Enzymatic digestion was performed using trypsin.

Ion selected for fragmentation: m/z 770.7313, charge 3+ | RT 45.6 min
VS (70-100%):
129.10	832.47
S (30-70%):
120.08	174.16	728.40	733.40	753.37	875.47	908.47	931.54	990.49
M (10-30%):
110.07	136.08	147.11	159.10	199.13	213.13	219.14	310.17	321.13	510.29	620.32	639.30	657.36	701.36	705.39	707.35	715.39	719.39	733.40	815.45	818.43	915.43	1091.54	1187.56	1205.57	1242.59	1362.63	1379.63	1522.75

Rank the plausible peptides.
LPVHNTAVVSSNTDFAFSLYK (near certain, 99%)

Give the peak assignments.
832.47 is b8; 120.08 is immonium F; 733.40 is b7; 990.49 is y8; 875.47 is y7; 728.40 is y6; 931.54 is b9; 1091.54 is y9; 657.36 is y5; 136.08 is immonium Y; 510.29 is y4; 310.17 is y2; 620.32 is internal PVHNTA; 1205.57 is y10; 1379.63 is y12; 110.07 is immonium H; 1187.56 is y10-H2O; 815.45 is b8-NH3; 1362.63 is y12-NH3; 715.39 is b7-H2O

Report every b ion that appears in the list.
b7, b8 and b9.